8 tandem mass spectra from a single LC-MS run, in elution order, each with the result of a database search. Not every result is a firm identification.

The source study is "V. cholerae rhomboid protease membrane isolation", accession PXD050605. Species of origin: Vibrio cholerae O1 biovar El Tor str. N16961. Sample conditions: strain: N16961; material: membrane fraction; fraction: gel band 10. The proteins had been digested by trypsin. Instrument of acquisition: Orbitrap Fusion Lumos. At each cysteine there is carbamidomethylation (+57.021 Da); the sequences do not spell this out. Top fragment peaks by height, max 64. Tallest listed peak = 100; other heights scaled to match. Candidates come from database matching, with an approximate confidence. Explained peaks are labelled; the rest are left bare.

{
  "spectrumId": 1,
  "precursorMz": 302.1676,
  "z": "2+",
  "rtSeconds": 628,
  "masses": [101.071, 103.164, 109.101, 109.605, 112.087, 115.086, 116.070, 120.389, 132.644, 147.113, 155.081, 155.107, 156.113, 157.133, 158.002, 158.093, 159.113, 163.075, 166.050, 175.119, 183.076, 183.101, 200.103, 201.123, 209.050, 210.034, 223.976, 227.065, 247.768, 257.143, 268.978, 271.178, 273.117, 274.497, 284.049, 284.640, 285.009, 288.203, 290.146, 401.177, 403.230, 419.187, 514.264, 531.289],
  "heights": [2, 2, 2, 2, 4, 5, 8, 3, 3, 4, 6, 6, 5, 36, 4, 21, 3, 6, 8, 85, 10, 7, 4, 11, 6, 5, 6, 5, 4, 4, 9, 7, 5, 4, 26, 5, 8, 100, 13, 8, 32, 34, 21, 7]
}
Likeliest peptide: no confident match

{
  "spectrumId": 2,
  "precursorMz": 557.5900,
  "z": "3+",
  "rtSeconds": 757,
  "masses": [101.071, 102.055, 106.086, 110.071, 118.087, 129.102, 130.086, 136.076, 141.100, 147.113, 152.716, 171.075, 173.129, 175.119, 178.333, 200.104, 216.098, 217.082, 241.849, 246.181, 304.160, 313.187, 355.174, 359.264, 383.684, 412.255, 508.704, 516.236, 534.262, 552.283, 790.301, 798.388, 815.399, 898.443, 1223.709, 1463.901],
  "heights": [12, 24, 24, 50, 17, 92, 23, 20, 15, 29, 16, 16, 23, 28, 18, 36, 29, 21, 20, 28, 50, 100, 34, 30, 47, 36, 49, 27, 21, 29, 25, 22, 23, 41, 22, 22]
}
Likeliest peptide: no confident match

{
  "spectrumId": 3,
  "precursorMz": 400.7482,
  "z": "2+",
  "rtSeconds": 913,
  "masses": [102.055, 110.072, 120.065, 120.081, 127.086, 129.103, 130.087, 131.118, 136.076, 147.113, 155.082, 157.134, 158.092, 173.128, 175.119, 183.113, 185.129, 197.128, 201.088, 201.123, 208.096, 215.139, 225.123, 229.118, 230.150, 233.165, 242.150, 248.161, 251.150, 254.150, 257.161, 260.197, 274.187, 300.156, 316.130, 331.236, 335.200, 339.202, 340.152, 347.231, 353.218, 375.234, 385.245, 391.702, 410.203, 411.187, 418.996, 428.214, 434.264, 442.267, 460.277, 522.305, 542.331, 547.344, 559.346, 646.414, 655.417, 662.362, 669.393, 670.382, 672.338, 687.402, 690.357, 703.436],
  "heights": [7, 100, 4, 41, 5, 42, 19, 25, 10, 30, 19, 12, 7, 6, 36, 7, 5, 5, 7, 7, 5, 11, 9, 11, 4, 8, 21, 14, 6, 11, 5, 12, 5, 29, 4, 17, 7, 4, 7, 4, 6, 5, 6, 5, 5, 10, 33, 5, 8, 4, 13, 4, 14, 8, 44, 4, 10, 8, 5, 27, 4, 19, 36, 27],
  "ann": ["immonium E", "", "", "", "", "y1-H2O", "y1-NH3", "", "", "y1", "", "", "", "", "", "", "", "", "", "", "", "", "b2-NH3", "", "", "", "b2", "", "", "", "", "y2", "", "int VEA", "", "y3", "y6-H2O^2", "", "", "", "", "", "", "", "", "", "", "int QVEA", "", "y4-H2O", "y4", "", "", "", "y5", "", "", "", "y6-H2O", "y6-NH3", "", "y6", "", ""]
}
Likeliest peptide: LQVEAIK (98%)

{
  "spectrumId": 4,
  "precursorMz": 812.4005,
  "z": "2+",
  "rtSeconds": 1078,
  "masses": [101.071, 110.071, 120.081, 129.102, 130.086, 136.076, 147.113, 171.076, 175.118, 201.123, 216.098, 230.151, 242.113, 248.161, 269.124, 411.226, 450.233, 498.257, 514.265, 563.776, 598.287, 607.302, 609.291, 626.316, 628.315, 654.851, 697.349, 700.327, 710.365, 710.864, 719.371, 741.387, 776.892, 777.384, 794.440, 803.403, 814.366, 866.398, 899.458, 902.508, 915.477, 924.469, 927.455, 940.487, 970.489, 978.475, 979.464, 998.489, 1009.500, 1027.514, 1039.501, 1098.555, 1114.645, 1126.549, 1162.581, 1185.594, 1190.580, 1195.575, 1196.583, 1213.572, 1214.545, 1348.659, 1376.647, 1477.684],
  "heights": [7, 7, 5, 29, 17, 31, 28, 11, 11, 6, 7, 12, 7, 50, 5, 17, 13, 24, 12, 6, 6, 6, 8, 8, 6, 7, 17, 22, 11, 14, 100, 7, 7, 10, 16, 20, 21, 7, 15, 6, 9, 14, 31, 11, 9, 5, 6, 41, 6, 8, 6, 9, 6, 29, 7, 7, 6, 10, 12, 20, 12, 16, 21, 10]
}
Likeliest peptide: unknown

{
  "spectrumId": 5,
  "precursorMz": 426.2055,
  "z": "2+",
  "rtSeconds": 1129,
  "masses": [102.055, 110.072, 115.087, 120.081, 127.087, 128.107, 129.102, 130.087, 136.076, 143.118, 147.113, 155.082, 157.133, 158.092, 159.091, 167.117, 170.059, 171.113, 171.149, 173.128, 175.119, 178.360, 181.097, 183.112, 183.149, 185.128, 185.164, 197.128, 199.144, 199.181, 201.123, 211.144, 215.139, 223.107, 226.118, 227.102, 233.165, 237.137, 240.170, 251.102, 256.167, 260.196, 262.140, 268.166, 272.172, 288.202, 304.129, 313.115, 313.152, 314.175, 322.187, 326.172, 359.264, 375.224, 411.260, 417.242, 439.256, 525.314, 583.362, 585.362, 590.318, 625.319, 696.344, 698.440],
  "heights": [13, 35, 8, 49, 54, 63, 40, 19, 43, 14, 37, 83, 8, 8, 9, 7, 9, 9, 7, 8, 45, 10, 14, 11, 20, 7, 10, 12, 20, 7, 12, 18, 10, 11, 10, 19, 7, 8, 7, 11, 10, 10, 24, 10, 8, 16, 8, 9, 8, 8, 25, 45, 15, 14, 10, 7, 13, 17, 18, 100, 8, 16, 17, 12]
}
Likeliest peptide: no peptide assigned

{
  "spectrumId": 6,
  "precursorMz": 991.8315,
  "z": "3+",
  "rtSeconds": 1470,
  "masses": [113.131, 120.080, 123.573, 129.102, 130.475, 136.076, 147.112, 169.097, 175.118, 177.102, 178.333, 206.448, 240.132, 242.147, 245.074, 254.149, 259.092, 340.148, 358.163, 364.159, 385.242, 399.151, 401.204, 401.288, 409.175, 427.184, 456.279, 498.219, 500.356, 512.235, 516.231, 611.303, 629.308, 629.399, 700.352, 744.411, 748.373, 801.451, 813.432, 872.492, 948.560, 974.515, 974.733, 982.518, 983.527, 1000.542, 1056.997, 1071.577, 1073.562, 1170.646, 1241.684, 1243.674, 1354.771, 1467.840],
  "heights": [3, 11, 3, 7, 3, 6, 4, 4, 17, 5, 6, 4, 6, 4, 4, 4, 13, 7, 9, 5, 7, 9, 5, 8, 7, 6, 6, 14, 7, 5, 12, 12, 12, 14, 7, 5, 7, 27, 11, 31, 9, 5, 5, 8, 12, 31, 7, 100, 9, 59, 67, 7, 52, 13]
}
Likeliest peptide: unidentified

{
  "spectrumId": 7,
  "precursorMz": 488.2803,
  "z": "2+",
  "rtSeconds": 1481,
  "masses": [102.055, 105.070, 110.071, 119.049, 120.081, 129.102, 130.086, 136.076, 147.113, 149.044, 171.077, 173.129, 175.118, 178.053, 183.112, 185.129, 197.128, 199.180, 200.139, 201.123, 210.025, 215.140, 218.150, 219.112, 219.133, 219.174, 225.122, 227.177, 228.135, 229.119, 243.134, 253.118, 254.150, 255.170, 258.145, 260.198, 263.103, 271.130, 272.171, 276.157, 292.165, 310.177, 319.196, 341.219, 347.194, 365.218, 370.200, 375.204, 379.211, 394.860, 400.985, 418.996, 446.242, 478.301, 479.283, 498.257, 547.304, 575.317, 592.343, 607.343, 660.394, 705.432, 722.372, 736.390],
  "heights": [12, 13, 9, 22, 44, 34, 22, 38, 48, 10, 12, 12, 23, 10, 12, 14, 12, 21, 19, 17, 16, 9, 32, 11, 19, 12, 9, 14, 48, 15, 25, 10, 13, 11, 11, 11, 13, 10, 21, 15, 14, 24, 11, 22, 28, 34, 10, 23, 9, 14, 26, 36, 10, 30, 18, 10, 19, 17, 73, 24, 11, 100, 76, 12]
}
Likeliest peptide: unknown

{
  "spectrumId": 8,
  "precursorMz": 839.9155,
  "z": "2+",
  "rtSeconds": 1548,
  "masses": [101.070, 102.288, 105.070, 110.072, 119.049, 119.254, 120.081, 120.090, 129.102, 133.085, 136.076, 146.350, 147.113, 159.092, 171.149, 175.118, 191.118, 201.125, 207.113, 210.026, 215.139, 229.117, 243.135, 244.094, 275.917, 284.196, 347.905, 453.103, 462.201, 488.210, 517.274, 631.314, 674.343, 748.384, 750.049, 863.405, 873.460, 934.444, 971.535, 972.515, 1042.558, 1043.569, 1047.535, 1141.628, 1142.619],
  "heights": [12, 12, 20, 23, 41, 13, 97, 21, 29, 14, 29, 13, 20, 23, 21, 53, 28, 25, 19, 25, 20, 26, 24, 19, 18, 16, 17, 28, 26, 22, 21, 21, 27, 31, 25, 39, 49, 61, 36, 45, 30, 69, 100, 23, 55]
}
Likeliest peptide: unidentified